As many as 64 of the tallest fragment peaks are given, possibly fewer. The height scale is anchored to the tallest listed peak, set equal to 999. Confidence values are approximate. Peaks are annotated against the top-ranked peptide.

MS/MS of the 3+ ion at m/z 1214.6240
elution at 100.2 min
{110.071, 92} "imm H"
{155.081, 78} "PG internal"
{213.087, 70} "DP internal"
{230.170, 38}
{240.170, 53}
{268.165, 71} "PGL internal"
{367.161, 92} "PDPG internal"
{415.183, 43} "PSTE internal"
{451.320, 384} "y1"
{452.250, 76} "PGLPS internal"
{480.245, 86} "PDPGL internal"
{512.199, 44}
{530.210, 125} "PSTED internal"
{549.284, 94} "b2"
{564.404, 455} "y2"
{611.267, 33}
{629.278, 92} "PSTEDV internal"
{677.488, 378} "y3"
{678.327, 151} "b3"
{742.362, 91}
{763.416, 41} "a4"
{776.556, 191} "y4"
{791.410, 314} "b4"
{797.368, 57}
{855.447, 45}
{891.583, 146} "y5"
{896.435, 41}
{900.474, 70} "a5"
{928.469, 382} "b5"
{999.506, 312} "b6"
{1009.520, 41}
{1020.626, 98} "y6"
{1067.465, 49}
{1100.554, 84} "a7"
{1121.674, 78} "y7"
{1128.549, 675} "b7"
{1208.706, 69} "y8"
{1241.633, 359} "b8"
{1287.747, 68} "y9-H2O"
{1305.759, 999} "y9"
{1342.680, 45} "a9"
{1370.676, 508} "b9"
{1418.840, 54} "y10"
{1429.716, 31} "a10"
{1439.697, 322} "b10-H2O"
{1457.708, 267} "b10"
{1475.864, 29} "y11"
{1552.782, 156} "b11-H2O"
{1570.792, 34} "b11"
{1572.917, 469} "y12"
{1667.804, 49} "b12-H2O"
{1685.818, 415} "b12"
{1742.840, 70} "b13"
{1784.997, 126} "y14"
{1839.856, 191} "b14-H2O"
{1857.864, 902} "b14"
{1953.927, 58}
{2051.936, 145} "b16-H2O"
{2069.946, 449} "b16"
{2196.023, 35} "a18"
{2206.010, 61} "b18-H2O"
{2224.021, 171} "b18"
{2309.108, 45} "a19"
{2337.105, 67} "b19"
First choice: (+304.21)-EDELHAELESLDGDPDPGLPSTEDVILK(+304.21)
Certainty: secure, 99%
Lower-ranked matches: -
Monoisotopic mass: 3640.8493 Da
Backbone bonds with an ion: 25 of 27
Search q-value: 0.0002
Measured neutral mass: 3640.850 Da
Stretches of unproven order: E1-D2, P15-D16

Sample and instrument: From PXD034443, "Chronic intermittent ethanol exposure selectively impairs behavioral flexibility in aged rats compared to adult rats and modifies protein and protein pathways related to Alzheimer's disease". Sample: Rattus norvegicus. Experimental condition: material: hippocampus; time: young adult (8 weeks old at start); tmt mix: ethanol gavage and water gavage rats; fraction: 7. The digest was prepared with trypsin. Instrument for these spectra: Q Exactive HF.